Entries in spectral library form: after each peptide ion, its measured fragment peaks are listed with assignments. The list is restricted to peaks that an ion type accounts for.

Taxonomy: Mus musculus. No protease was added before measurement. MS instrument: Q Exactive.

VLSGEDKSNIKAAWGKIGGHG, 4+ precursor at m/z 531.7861
102.055 8 immonium E
110.071 9 immonium H
159.091 5 immonium W
173.128 6 internal LS-CO
185.164 29 a2
201.123 7 internal LS
213.159 9 b2
440.225 4 y5
625.343 11 y7
675.688 8 y20^3+
811.423 9 y8
882.454 8 y9
953.492 8 y10
1081.578 5 y11
1395.733 4 y14
1638.872 6 y16
1824.925 14 y18
1893.954 12 y19-H2O
1911.962 100 y19
2025.030 9 y20
Match confidence: high

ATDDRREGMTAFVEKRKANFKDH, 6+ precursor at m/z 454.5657
110.072 16 immonium H
120.081 31 immonium F
145.098 3 a2
156.077 16 y1
271.104 4 y2
530.625 5 y13^3+
901.424 6 b8
1004.460 9 a9
1032.453 15 b9
1105.508 12 a10
1115.490 18 b10-H2O
1126.619 4 y9-NH3
1133.504 26 b10
1143.644 15 y9
1176.548 5 a11
1204.543 9 b11
1254.678 12 y10-H2O
1272.690 15 y10
1371.760 31 y11
1500.802 7 y12-H2O
1518.821 35 y12
1690.906 6 y14
2302.187 7 y19-H2O
2320.209 6 y19
2434.229 12 b21-H2O
2550.265 14 y21
2633.307 34 y22-H2O
2651.320 100 y22
Match confidence: high

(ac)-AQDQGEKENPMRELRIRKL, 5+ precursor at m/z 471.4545
114.055 7 b1
244.093 2 internal QD
798.567 12 y6
1294.779 3 y10-NH3
1425.847 6 y11
1554.886 6 y12
1682.983 8 y13
1812.017 3 y14
1852.017 4 y15-NH3
1869.048 32 y15
1980.078 34 y16-NH3
1997.100 15 y16
2112.126 23 y17
2223.175 100 y18-NH3
2240.190 9 y18
Match confidence: high

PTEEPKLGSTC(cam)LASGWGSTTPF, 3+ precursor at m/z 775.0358
102.055 3 immonium E
120.081 12 immonium F
159.091 14 immonium W
171.113 4 a2
199.107 5 b2
226.154 3 internal PK
263.138 100 y2
310.140 3 b3-H2O
328.149 3 b3
364.186 4 y3
457.191 12 b4
795.431 3 b7
1182.552 2 b11-H2O
1200.552 6 b11
1313.638 7 b12
1384.672 8 b13
1510.718 3 b15-H2O
1528.731 7 b15
1714.822 3 b16
1771.816 9 b17
1858.869 3 b18
2060.962 3 b20
Match confidence: high